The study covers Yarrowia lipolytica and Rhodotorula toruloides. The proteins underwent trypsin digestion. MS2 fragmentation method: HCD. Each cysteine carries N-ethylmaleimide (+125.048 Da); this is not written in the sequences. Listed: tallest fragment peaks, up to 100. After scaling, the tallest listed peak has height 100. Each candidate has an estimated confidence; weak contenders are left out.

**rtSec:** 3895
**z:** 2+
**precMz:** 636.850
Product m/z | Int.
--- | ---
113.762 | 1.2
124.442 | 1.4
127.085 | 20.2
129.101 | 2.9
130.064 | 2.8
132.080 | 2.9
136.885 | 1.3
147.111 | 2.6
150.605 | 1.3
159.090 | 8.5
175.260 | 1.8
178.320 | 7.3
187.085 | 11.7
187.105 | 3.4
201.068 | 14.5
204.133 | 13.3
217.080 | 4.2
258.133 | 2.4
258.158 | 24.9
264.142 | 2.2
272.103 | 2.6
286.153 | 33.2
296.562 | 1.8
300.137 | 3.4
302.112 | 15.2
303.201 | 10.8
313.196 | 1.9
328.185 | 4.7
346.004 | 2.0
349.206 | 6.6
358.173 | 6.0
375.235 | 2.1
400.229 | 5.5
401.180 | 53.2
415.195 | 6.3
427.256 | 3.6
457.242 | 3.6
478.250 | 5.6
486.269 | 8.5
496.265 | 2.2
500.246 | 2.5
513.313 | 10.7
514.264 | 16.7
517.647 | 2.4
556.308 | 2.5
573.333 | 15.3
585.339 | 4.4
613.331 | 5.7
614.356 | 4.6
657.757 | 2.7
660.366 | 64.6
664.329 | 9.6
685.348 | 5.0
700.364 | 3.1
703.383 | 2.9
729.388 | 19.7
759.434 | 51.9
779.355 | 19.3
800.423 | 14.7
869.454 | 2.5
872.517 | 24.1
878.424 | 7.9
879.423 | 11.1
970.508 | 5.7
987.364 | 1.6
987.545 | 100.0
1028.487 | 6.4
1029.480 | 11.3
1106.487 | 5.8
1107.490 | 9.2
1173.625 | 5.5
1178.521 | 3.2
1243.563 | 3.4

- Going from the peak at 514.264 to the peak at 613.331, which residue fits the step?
  Between the peaks lies a gap of 99.067, matching valine (V), for which the residue mass is 99.068.

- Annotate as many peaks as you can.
  y1	147.111
y2	204.133
y3	303.201
y6	573.333
y7	660.366
y8	759.434
y9	872.517
y10	987.545
y11	1173.625
b2	286.153
b3	401.180
b4	514.264
b5	613.331
b6	700.364
y1-H2O	129.101
y2-NH3	187.105
y6-NH3	556.308
a2	258.158
a4	486.269
a5	585.339
int WD	302.112
int DLV	328.185
int VSGN	358.173
int WDL	415.195
imm. W	159.090

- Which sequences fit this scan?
  - VWDLVSGNVVGK, probability 99%
Further peaks fit a co-eluting peptide: RGVSITDACVDWETTK (3+), giving b3 313.196, y3 349.206, b4 400.229, y4 478.250, b5 513.313, b6 614.356, y5 664.329, b7 729.388, y6 779.355, b8 800.423, y7 878.424